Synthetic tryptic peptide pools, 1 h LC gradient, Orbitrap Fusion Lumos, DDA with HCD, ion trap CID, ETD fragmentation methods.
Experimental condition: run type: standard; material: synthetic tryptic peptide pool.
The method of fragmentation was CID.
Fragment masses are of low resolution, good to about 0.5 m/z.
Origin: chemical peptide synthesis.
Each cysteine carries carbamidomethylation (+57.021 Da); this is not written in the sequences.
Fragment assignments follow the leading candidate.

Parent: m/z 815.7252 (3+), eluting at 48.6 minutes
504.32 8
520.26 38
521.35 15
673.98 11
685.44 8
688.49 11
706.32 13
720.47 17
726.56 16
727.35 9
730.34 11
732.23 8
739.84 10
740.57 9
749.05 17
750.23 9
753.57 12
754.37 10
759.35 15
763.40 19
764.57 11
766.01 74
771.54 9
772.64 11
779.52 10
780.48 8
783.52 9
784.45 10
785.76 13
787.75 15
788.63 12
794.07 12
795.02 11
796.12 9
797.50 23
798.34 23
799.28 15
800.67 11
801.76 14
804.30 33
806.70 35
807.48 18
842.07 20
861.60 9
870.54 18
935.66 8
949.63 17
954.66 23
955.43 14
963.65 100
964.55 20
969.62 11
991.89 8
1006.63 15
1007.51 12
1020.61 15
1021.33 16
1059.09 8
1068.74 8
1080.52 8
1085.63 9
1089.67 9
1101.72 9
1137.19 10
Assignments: y5 at 520.26 | y6 at 706.32 | y7 at 763.40 | y8 at 949.63 | y9 at 1006.63 | b7 at 784.45 | b14++ at 720.47 | b15++ at 749.05 | b16++ at 842.07 | b17++ at 870.54 | b18++ at 963.65 | b20++ at 1068.74 | b21++ at 1137.19 | y5 13C at 521.35 | y7 13C at 764.57 | y9 13C at 1007.51
Candidates:
  DTEGPRQGDLEAGLGWGWPLHPG | 0.90
Modified residues: none
Calculated mass: 2444.1509 Da
Bond coverage: 8 of 22
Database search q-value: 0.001